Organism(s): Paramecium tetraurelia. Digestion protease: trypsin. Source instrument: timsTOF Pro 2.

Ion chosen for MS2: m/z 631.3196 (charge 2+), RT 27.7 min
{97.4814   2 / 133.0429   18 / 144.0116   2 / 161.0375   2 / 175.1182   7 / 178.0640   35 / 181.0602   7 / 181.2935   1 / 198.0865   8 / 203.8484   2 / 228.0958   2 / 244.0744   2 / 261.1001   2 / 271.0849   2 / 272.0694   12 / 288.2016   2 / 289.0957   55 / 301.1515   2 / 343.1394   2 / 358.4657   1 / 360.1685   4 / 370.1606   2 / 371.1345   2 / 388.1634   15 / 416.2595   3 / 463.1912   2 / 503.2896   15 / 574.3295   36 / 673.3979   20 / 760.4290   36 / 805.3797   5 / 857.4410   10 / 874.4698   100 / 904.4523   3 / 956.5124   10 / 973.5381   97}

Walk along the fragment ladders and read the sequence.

The precursor appears at m/z 631.3196 with charge 2+; its neutral mass is 1260.625 Da.

The y series goes from the C-terminus, and its starting value is water plus a proton (19.018):
y1 175.1182: +156.1004 = R
y2 288.2016: +113.0834 = L/I
y3 416.2595: +128.0579 = Q
y4 503.2896: +87.0301 = S
y5 574.3295: +71.0399 = A
y6 673.3979: +99.0684 = V
y7 760.4290: +87.0311 = S
y8 874.4698: +114.0408 = N
y9 973.5381: +99.0683 = V
Delta (MH+ - last y): 288.09 = a gap that fits C(+57.02) + Q (order open)

b series read N-terminus first; origin at a proton (1.007):
b2 289.0957: +288.0884 = a gap that fits C(+57.02) + Q (order open)
b3 388.1634: +99.0677 = V

What the steps support is (288.0884 Da)VNSVASQLR; they leave the rest open. Read L as L or I.

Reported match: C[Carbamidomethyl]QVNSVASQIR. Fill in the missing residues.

C[Carbamidomethyl]Q accounts for the 288.0884 gap (calc. 288.089).
Total: 1260.624 Da calculated, 1260.625 Da from the precursor.

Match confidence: 0.99
Assigned peaks:
133.0429 a1
175.1182 y1
261.1001 a2
271.0849 b2-H2O
272.0694 b2-NH3
288.2016 y2
289.0957 b2
301.1515 internal VNS
360.1685 a3
371.1345 b3-NH3
388.1634 b3
416.2595 y3
503.2896 y4
574.3295 y5
673.3979 y6
760.4290 y7
857.4410 y8-NH3
874.4698 y8
956.5124 y9-NH3
973.5381 y9